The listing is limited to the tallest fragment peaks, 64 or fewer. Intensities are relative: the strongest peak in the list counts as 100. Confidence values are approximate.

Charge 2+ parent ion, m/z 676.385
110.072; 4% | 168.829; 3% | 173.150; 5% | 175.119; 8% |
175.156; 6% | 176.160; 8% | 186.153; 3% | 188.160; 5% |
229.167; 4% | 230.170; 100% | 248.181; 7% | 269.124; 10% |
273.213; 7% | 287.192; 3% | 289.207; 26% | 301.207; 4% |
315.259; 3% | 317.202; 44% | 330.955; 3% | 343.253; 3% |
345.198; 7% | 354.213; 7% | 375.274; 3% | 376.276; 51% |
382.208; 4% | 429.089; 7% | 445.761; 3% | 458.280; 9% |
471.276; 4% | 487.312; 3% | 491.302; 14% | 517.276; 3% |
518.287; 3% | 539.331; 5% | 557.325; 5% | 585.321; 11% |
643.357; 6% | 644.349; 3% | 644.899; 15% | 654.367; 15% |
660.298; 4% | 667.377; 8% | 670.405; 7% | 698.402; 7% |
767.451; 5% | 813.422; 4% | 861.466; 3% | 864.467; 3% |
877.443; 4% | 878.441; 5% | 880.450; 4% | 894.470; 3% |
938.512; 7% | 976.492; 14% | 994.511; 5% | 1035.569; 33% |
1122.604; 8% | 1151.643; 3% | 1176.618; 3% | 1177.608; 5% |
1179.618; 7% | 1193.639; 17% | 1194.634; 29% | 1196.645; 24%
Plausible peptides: {"[+229.1629]-SPGNLYDK[+229.1629]": 0.99}
Modified residues: a TMT 6/10/11-plex tag on the N-terminus and a TMT 6/10/11-plex tag on K8
Elemental formula: C55[13C]8H100N12[15N]2O18
Calculated mass: 1350.7549 Da
Explained intensity: 59%
Cleavages seen: 7 of 7
Protein match: dolichyl-diphosphooligosaccharide--protein glycotransferase (Stt3b, A0ABK0L9F4)
Residues: 504-511
Taxon: Rattus norvegicus
Precursor neutral mass: 1350.755 Da
Fragment assignments:
230.170,tag ion
269.124,int(PGN)
289.207,a1
317.202,b1
376.276,y1
382.208,int(PGNL)
471.276,b3
491.302,y2
518.287,y7++
557.325,a4
585.321,b4
654.367,y3
660.298,int(PGNLYD)
667.377,precursor-H2O++
670.405,a5
698.402,b5
767.451,y4
861.466,b6
864.467,y5-NH3
938.512,y6
976.492,b7
1035.569,y7

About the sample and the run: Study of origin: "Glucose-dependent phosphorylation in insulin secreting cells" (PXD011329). The sample material stems from Rattus norvegicus. Enzyme: trypsin. Spectra were acquired on LTQ Orbitrap Elite.